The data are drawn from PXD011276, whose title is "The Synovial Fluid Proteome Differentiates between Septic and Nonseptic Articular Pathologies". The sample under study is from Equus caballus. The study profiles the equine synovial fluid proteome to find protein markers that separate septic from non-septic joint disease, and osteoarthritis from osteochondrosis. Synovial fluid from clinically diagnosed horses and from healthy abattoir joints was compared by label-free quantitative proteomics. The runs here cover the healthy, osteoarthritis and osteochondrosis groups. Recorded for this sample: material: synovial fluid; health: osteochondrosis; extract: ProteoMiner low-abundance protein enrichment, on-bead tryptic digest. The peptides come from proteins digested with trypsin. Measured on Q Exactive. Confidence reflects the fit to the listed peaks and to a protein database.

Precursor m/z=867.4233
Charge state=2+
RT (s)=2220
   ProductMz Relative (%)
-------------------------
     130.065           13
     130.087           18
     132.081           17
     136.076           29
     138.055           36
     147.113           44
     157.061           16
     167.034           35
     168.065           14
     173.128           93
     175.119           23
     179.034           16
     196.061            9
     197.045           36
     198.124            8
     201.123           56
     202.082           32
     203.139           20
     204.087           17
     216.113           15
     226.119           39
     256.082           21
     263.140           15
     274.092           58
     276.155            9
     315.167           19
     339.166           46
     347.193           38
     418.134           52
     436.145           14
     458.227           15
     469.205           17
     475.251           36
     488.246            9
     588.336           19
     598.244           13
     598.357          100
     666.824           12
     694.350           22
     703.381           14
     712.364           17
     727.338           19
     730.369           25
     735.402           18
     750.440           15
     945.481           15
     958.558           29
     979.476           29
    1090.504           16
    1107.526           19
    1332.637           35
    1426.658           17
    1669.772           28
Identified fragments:
y1 +K 147.113
y2 +E 276.155
y3 +A 347.193
y4 +Q 475.251
y5 +L 588.336
y6 +F 735.402
y8 +DE 979.476
y9 +Q 1107.526
y11 +PQ 1332.637
y11++ 666.824
b2 +SL 201.123
b3 +N 315.167
y1-NH3 130.087
y4-NH3 458.227
y9-NH3 1090.504
a2 173.128
internal PQQD 469.205
internal PQQDE 598.244
Call: SLNSPQQDEFLQAEK [almost certain, 99%]
Calculated monoisotopic mass: 1732.8268 Da | Precursor error: +3.0 ppm | Matched intensity: 36% | Backbone bonds with an ion: 11 of 14 | Protein: ADAM like decysin 1 (ADAMDEC1, A0A3Q2HGK3) | Position in protein: 204-218 | Species: Equus caballus | Observed mass: 1732.832 Da